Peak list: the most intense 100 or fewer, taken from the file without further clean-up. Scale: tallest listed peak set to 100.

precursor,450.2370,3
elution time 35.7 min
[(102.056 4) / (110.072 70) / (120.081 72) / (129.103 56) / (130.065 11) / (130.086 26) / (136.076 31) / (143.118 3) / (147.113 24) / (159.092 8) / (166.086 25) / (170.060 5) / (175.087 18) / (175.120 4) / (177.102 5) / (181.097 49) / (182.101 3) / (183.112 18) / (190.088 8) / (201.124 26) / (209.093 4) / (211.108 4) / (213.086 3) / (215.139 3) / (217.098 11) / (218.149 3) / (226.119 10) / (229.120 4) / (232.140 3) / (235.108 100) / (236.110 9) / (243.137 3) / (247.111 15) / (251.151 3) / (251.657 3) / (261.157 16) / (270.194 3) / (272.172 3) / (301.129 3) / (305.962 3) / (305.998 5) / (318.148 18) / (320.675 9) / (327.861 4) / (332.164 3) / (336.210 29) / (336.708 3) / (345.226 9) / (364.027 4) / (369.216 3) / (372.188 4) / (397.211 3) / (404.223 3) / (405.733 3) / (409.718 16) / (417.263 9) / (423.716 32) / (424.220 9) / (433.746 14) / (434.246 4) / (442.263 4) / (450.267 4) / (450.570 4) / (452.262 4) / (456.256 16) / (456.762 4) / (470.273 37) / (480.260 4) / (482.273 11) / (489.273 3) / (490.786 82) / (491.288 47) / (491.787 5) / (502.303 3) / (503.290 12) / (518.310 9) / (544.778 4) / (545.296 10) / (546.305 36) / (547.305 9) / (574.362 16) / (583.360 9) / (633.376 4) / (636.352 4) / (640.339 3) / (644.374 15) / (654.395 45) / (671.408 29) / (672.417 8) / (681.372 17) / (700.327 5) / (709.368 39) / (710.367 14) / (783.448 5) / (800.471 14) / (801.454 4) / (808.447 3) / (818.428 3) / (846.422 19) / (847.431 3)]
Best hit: RLFEYHIENK, probability 99%
Chemical formula: C62H93N17O17 | Error: -3.2 ppm | Bond coverage: 8 of 9 | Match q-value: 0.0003 | Protein match: Bifunctional protein GlmU (glmU, Q181B4) | Position in protein: 112-121 | Species: Clostridioides difficile | Observed mass: 1347.689 Da
Marked peaks: y1 = 147.113, y2 = 261.157, y4 = 503.290, y5 = 640.339, y5^2 = 320.675, b2 = 270.194, b3 = 417.263, b4 = 546.305, b5 = 709.368, b6 = 846.422, b6^2 = 423.716, b7^2 = 480.260, b8^2 = 544.778, y1-H2O = 129.103, y1-NH3 = 130.086, y3-H2O = 372.188, y4-H2O^2 = 243.137, a4 = 518.310, a5 = 681.372, a6 = 818.428, immonium E = 102.056, immonium H = 110.072, immonium F = 120.081, immonium Y = 136.076, b6^2+i = 424.220, b4+i = 547.305, b5+i = 710.367, b6+i = 847.431

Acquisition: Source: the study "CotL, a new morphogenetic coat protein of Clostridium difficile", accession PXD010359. The analysed material came from Clostridioides difficile 630. Experimental condition: strain: 630; material: spores; extract: total spore proteins, urea 8 M. Proteolytic enzyme: trypsin. Mass spectrometer Q Exactive HF, fragmentation HCD.